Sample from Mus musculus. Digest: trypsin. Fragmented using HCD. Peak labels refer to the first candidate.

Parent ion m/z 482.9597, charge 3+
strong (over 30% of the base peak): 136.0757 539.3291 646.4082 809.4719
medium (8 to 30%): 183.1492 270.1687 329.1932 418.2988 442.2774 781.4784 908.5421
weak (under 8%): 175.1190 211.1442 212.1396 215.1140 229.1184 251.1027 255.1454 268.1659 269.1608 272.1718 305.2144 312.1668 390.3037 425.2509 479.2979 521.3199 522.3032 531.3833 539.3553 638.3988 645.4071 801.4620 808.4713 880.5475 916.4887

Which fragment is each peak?
136.0757  Y immonium
175.1190  y1
183.1492  internal-PI-CO
211.1442  internal-PI
229.1184  internal-LD
255.1454  y2-NH3
268.1659  internal-PIG
270.1687  y5²⁺
272.1718  y2
305.2144  tag ion
312.1668  y3-NH3
329.1932  y3
390.3037  a1
418.2988  b1
425.2509  y4-NH3
442.2774  y4
522.3032  y5-NH3
531.3833  b2
539.3291  y5
638.3988  y6
646.4082  b3
781.4784  a4
801.4620  y7
809.4719  b4
880.5475  a5
908.5421  b5
916.4887  y8

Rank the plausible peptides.
#1 [TMTpro]-LLDYVPIGPR, 99%

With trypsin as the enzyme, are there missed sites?
No missed sites.

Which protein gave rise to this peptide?
Vesicle-fusing ATPase (Nsf, P46460), residues 608 to 617.

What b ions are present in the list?
b1, b2, b3, b4 and b5.